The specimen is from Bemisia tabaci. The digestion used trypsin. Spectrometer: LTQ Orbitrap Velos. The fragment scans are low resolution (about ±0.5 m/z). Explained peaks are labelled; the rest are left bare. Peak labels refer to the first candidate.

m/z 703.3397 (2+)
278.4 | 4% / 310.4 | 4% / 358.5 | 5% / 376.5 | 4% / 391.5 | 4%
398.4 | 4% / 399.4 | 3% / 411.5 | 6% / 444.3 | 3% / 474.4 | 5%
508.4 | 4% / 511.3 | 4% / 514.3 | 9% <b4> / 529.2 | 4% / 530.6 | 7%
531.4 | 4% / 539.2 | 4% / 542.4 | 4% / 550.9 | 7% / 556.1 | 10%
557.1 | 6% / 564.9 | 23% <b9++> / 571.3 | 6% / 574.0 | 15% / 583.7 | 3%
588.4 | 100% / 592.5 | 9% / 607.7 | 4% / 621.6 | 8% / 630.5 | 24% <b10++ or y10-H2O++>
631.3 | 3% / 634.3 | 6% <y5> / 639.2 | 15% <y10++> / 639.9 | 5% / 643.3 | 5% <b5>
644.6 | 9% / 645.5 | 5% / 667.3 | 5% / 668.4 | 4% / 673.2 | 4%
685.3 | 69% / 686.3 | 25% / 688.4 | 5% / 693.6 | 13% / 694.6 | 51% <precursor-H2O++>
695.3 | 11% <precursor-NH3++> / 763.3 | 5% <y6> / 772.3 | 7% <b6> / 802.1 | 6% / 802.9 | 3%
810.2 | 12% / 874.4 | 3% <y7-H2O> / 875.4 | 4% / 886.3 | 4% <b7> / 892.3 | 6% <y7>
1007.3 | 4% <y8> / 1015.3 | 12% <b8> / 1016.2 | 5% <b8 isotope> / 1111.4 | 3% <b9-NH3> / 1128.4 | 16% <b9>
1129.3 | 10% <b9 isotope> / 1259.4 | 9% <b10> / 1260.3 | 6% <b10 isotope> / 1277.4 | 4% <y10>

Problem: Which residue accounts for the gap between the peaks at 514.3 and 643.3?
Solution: gap=129.0; residue=glutamate (E); residue mass=129.0

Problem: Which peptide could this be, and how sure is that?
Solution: KNRDEENELMK (secure, 99%)

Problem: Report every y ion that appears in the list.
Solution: y5, y6, y7, y8 and y10.

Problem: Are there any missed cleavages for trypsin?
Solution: 2 missed, following K1 and R3.

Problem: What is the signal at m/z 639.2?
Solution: Ion: y10++. m/z: 639.2. Corresponds to the last 10 residues (NRDEENELMK), charge 2+.

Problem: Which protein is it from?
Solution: NADH dehydrogenase [ubiquinone] 1 alpha subcomplex subunit 13 (BEMITA_LOCUS9630, A0A9P0ABS4), residues 89 to 99.